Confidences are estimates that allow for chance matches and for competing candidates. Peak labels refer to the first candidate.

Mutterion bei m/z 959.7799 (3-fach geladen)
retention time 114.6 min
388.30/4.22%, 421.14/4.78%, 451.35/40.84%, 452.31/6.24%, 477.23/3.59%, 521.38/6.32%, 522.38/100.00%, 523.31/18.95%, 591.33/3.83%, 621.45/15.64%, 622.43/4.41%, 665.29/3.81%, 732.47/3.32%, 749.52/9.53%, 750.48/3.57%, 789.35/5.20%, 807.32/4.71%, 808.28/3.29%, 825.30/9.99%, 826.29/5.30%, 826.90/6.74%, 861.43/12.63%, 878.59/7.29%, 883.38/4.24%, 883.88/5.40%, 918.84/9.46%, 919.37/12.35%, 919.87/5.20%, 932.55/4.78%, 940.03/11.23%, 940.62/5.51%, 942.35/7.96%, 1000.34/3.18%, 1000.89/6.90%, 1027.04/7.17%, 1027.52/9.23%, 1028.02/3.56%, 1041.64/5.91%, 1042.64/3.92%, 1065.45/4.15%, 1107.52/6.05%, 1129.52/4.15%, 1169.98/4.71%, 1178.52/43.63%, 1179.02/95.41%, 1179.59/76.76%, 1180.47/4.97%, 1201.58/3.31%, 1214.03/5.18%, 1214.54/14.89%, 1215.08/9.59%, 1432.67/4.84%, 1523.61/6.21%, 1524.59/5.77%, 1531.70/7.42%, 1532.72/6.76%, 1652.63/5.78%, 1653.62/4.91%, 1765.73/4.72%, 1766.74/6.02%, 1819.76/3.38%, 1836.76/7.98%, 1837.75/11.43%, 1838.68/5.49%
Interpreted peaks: y1+ +K[TMTpro] (451.35) | y2+ +A (522.38) | y3+ +V (621.45) | y4+ +Q (749.52) | y5+ +E (878.59) | y6+ +Y (1041.64) | y6++ (521.38) | y15++ (1027.04) | y16++ +C[Carbamidomethyl] (1107.52) | b4+ (477.23) | b6+ +ST (665.29) | b7+ +C[Carbamidomethyl] (825.30) | b13+ (1523.61) | b14+ +E (1652.63) | b14++ (826.90) | b15+ +L (1765.73) | b15++ (883.38) | b16+ +A (1836.76) | b16++ (919.37) | b17++ +Y (1000.34) | b20++ +EQV (1178.52) | b21++ +A (1214.03) | y4-NH3+ (732.47) | y5-NH3+ (861.43) | b7-H2O+ (807.32) | y1+ M+1 (452.31) | y2+ M+1 (523.31) | y3+ M+1 (622.43) | y4+ M+1 (750.48) | b7+ M+1 (826.29) | y6+ M+1 (1042.64) | b13+ M+1 (1524.59) | b14+ M+1 (1653.62) | b15+ M+1 (1766.74)
Candidate sequences:
* EEFASTC[Carbamidomethyl]PDDEEIELAYEQVAK[TMTpro]	high, 99%
PTMs: carbamidomethylation on C7 and a TMTpro tag on K22
Precursor mass error: -1.9 ppm
Matched intensity: 53%
Cleavages seen: 12 of 21
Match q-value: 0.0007
From protein: Chloride intracellular channel protein 1 (CLIC1, O00299)
Organism: Homo sapiens
Observed mass: 2876.318 Da

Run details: The sample was taken from Homo sapiens. Protease used: trypsin. Which fragmentation method? CID. The fragment scans are low resolution (about ±0.5 m/z).